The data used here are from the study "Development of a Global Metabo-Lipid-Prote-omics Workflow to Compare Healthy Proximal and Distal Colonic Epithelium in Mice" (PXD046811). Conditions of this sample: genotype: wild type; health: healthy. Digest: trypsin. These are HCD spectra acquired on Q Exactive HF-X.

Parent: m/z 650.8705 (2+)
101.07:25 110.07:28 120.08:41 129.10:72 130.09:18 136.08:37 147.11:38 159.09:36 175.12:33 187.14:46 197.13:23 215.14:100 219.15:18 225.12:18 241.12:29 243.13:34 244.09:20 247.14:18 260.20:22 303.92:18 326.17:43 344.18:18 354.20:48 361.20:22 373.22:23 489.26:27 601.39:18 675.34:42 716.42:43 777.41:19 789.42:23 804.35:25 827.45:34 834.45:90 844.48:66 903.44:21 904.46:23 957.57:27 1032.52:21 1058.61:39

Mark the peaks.
147.11 [y1 +K]; 260.20 [y2 +L]; 601.39 [y5 +VEL]; 716.42 [y6 +D]; 844.48 [y7 +Q]; 957.57 [y8 +L]; 1058.61 [y9 +T]; 243.13 [b2 +EL]; 344.18 [b3 +T]; 129.10 [y1-H2O]; 130.09 [y1-NH3]; 827.45 [y7-NH3]; 225.12 [b2-H2O]; 326.17 [b3-H2O]; 215.14 [a2]; 101.07 [immonium Q]

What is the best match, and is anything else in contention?
ELTLQDVELLK, probability 99%

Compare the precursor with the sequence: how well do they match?
Error -1.6 ppm vs. calculated m/z 650.8716.